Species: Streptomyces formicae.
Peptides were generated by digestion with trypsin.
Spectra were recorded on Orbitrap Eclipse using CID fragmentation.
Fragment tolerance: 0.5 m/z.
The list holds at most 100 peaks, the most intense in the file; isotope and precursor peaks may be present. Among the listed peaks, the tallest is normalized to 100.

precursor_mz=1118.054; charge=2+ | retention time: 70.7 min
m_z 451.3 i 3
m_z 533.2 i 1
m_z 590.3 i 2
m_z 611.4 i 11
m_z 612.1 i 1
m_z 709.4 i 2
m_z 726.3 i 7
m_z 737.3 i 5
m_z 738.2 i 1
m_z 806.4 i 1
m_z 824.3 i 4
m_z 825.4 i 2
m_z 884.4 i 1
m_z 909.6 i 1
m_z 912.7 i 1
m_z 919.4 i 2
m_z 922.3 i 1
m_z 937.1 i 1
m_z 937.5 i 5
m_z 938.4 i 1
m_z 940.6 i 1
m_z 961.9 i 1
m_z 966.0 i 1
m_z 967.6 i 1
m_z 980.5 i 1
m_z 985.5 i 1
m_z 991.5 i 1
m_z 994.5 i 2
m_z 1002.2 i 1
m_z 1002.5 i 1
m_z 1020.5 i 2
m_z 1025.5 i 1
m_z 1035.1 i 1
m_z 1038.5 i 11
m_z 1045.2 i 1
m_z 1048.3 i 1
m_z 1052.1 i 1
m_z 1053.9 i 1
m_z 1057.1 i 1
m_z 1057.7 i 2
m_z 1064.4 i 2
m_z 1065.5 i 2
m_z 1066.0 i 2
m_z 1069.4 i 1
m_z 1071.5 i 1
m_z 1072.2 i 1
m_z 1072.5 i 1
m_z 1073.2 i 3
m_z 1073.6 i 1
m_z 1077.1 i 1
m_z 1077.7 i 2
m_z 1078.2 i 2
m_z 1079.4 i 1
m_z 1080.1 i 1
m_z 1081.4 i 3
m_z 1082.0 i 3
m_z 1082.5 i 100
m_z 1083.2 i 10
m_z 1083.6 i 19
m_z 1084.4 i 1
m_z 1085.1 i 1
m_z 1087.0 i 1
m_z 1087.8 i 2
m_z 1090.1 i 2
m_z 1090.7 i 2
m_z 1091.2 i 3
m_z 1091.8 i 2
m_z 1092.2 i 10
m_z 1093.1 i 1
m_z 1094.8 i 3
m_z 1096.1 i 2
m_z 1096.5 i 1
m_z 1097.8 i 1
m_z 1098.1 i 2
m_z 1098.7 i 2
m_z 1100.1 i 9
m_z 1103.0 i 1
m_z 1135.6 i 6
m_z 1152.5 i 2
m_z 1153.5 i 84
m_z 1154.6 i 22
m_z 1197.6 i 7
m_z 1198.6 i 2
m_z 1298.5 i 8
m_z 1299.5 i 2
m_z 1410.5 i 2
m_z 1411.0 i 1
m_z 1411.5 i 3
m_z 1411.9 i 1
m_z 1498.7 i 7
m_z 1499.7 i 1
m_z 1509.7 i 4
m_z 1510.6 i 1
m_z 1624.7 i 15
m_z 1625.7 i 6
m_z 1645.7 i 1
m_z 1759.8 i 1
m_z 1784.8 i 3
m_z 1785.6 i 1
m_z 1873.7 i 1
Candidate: (+304.21)-GGGGGFSLTDPC(+57.02)VDC(+57.02)K(+304.21), probability 99%
Mods: a TMTpro tag on the N-terminus, carbamidomethylation on C12, carbamidomethylation on C15 and a TMTpro tag on K16
Calculated mass: 2234.0957 Da
Intensity explained: 66%
Backbone bonds with an ion: 8 of 15
From protein: Chaperone protein DnaJ (dnaJ, A0A291QCA4)
Protein positions: 205-220
Annotation: 451.3: y1+ | 611.4: y2+ | 726.3: y3+ | 737.3: b6+ | 738.2: b6+ 13C | 824.3: b7+ | 1020.5: b9-H2O+ | 1038.5: b9+ | 1082.5: y6+ | 1135.6: b10-H2O+ | 1153.5: b10+ | 1154.6: b10+ 13C | 1197.6: y7+ | 1198.6: y7+ 13C | 1298.5: y8+ | 1299.5: y8+ 13C | 1411.5: y9+ | 1498.7: y10+ | 1499.7: y10+ 13C | 1509.7: b13+ | 1510.6: b13+ 13C | 1624.7: b14+ | 1625.7: b14+ 13C | 1784.8: b15+